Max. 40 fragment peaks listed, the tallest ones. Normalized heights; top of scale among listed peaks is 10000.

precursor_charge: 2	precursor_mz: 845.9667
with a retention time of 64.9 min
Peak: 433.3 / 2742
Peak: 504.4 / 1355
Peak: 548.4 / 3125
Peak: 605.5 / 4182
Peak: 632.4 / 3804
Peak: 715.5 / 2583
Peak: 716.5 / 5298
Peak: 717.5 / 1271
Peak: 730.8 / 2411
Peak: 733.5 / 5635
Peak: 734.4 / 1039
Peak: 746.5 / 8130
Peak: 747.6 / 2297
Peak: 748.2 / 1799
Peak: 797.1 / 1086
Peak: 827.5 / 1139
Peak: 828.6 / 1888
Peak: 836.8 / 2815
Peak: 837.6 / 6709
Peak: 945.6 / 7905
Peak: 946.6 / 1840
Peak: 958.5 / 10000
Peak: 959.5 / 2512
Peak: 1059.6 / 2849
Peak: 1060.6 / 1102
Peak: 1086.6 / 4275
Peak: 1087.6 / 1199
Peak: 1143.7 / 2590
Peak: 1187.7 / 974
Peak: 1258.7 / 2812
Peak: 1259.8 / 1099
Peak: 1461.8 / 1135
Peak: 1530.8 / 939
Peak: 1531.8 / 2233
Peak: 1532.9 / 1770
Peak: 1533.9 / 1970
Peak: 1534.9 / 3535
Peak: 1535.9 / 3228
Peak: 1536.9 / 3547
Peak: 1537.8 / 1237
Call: [TMTpro]-QAQNPDQGPK[TMTpro] - near certain
Elemental formula: C60[13C]14H121N17[15N]4O23 | Precursor error: -6.3 ppm | Matched intensity: 71% | Backbone bonds with an ion: 7 of 9 | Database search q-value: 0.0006 | Source protein: Adaptin ear-binding coat-associated protein 2 (NECAP2, Q9NVZ3) | Residues: 138-147 | Protein's organism: Homo sapiens | Measured neutral mass: 1689.919 Da
Interpreted peaks: 958.5 is b6, 746.5 is b4, 945.6 is y6, 733.5 is y4, 716.5 is y4-NH3, 1086.6 is b7, 605.5 is y3, 632.4 is b3, 548.4 is y2, 1059.6 is y7, 836.8 is p-H2O^2, 1258.7 is y9, 433.3 is b1, 1143.7 is b8, 715.5 is y4-H2O, 959.5 is b6 iso1, 747.6 is b4 iso1, 946.6 is y6 iso1, 504.4 is b2, 717.5 is y4-NH3 iso1, 1087.6 is b7 iso1, 1060.6 is y7 iso1, 1259.8 is y9 iso1, 734.4 is y4 iso1, 1187.7 is y8

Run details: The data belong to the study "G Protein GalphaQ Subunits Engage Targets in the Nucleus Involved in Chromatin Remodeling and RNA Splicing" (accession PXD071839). The sample material stems from Homo sapiens. Experimental condition: strain: HEK293A; material: cells; extract: streptavidin pulldown of biotinylated proteins; multiplexed conditions: Galphaq(Q209L)-TurboID, Galphaq(wild type)-TurboID, TurboID-CaaX control. Proteolysis was carried out with trypsin. Run on Orbitrap Fusion, fragmented with CID. MS2 resolution: low (0.5 m/z tolerance).